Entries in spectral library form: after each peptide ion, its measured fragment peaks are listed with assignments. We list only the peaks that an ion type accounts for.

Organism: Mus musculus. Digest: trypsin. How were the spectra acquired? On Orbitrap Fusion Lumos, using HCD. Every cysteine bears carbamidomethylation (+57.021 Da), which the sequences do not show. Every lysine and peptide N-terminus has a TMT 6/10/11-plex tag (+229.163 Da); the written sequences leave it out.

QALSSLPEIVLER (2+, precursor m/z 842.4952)
(175.1189 508) = y1
(227.1021 338) = PE internal
(230.1699 999) = tag ion
(330.2339 204) = a1
(340.1860 229) = LPE internal
(358.2284 488) = b1
(401.2708 136) = a2
(429.2658 383) = b2
(439.2551 158) = PEIV internal
(542.3491 249) = b3
(698.4045 164) = b5-H2O
(716.4133 339) = b5
(801.5020 109) = a6
(811.4862 139) = b6-H2O
(829.4979 429) = b6
(855.4932 268) = y7
(1055.5972 383) = b8
(1142.6389 229) = y10
(1255.7240 167) = y11
(1326.7603 281) = y12
Confidence: 0.99

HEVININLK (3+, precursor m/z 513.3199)
(200.1392 141) = IN-CO internal
(228.1341 144) = IN internal
(230.1700 350) = tag ion
(248.6392 172) = b2(2+)
(298.1734 250) = b3(2+)
(339.2338 49) = a1
(354.7154 91) = b4(2+)
(367.2288 340) = b1
(376.2754 701) = y1
(411.7367 183) = b5(2+)
(468.2770 157) = b6(2+)
(489.3594 447) = y2
(496.2714 968) = b2
(567.3446 114) = a3
(595.3395 999) = b3
(603.4022 620) = y3
(680.4294 43) = a4
(699.4587 38) = y4-NH3
(708.4236 307) = b4
(716.4863 119) = y4
(794.4713 41) = a5
(813.5020 62) = y5-NH3
(822.4664 453) = b5
(830.5289 84) = y5
Confidence: 0.99

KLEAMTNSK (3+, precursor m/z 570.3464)
(230.1701 999) = tag ion
(294.2175 74) = b1(2+)
(376.2755 442) = y1
(415.2805 215) = b3(2+)
(450.7992 121) = b4(2+)
(463.3080 94) = y2
(516.3192 151) = b5(2+)
(564.6755 98) = prec-NH3(3+)
(577.3510 133) = y3
(678.3989 153) = y4
(880.4761 84) = y6
(1122.6011 68) = y8
Confidence: 0.99

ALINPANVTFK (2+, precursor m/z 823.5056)
(212.1022 57) = NP internal
(230.1700 999) = tag ion
(273.2122 269) = a1
(283.1396 162) = NPA internal
(301.2069 850) = b1
(376.2754 348) = y1
(386.2963 250) = a2
(397.1839 57) = NPAN internal
(414.2910 937) = b2
(499.3801 129) = a3
(523.3439 291) = y2
(527.3749 442) = b3
(613.4214 81) = a4
(624.3907 350) = y3
(641.4175 594) = b4
(723.4590 130) = y4
(809.5071 91) = b6
(837.5021 144) = y5
(908.5386 51) = y6
(923.5497 136) = b7
(1005.5920 404) = y7
(1022.6179 73) = b8
(1119.6354 167) = y8
(1232.7123 47) = y9
Confidence: 0.99